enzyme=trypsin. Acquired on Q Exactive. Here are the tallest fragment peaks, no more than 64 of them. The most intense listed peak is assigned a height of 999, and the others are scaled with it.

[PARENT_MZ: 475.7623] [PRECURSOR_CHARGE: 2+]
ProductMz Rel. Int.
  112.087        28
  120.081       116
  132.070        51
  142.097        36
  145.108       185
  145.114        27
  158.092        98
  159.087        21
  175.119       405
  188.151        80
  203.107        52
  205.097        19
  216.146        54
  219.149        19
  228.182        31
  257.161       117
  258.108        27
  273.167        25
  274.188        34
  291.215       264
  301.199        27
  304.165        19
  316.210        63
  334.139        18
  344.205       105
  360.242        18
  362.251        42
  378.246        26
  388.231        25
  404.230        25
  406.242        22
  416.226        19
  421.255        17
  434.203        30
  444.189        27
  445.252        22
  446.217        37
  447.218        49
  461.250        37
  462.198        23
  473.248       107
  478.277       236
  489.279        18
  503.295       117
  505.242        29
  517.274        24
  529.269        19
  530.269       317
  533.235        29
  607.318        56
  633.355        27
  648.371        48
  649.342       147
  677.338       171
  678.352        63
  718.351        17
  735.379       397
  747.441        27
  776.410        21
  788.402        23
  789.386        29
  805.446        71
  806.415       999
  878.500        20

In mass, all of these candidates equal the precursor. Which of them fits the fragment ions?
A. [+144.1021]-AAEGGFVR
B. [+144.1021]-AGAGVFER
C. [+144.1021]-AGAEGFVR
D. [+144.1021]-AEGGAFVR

C.

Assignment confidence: confident
Identified fragments:
mz,ion
112.087,imm. R-NH3
120.081,imm. F
145.108,cleaved tag
158.092,y1-NH3
175.119,y1
188.151,a1
205.097,GF internal
216.146,b1
257.161,y2-NH3
258.108,GAE internal
273.167,b2
274.188,y2
304.165,y5²⁺
316.210,a3
334.139,EGF internal
344.205,b3
404.230,y3-NH3
421.255,y3
445.252,a4
461.250,y4-NH3
473.248,b4
478.277,y4
530.269,b5
607.318,y5
649.342,a6
677.338,b6
678.352,y6
718.351,y7-NH3
735.379,y7
776.410,b7